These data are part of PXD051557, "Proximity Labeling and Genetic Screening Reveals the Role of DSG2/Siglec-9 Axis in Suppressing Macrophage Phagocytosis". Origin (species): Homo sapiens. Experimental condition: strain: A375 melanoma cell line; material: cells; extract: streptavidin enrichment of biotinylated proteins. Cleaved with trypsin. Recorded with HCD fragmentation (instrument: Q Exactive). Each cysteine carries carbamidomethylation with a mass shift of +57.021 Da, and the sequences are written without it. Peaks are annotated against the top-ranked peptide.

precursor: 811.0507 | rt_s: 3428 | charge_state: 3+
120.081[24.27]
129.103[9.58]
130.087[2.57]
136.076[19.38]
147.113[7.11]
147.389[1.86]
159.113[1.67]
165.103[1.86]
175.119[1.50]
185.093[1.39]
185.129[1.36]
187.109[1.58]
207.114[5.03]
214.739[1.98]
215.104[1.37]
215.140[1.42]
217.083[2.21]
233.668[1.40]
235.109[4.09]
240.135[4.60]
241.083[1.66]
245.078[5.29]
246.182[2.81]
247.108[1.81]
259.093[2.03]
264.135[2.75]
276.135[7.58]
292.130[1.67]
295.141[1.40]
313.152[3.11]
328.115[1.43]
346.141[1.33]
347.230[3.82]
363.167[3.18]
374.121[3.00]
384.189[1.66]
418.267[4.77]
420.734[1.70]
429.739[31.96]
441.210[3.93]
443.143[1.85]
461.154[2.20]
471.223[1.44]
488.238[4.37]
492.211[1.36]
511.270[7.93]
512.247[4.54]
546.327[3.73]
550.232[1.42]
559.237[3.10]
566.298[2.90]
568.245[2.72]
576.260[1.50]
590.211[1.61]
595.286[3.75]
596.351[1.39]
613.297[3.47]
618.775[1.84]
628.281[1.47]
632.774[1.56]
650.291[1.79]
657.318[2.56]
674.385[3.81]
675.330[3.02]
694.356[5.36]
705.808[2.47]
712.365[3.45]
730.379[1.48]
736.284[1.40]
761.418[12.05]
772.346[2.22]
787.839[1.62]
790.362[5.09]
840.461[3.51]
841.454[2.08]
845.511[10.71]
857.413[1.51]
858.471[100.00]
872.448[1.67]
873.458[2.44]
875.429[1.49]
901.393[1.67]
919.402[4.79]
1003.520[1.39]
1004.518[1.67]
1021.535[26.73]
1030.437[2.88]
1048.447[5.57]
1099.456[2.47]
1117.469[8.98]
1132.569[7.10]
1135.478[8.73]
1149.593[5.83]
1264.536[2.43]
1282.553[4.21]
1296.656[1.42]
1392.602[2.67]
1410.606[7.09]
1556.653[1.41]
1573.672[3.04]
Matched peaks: y1 147.113, y2 246.182, y3 347.230, y4 418.267, y5 546.327, y6 674.385, y7 761.418, y8 858.471, y8^2 429.739, y9 1021.535, y9^2 511.270, y10 1149.593, y11 1296.656, b6 576.260, b7 675.330, b8 790.362, b9 919.402, b10 1048.447, b11 1135.478, b11^2 568.245, b12 1282.553, b13 1410.606, b13^2 705.808, b14 1573.672, y1-18 129.103, y1-17 130.087, y8-18 840.461, y8-18^2 420.734, y9-18 1003.520, y10-17 1132.569, y10-18^2 566.298, b2-18 240.135, b4-18 384.189, b5-18 471.223, b6-17 559.237, b7-18 657.318, b8-18 772.346, b9-18 901.393, b10-18 1030.437, b11-18 1117.469, b12-18 1264.536, b12-18^2 632.774, b13-18 1392.602, b14-17 1556.653, internal-SV-28 159.113, internal-PS 185.093, internal-SV 187.109, internal-SF-28 207.114, internal-VD 215.104, internal-ES 217.083, internal-SF 235.109, internal-EE-18 241.083, internal-DE 245.078, internal-EE 259.093, internal-QY-28 264.135, internal-FQ 276.135, internal-QY 292.130, internal-PSQ-18 295.141, internal-PSQ 313.152, internal-SFQ 363.167, internal-DEE 374.121, internal-PSQQ 441.210, internal-DEES 461.154, internal-ESFQ 492.211, internal-PSQQA 512.247, internal-PSQQAT 613.297, immonium F 120.081, immonium Y 136.076, y9-18+i 1004.518
Best candidate: EKGSSSVDEESFQYPSQQATVK - 99%
Modified residues: none | Elemental formula: C103H159N27O41 | Calculated mass: 2430.1187 Da | Precursor mass error: +4.8 ppm | Intensity explained: 86% | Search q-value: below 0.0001 | From protein: HMG domain-containing protein 4 (HMGXB4, Q9UGU5) | Observed mass: 2430.130 Da | Stretches of unproven order: E1-S6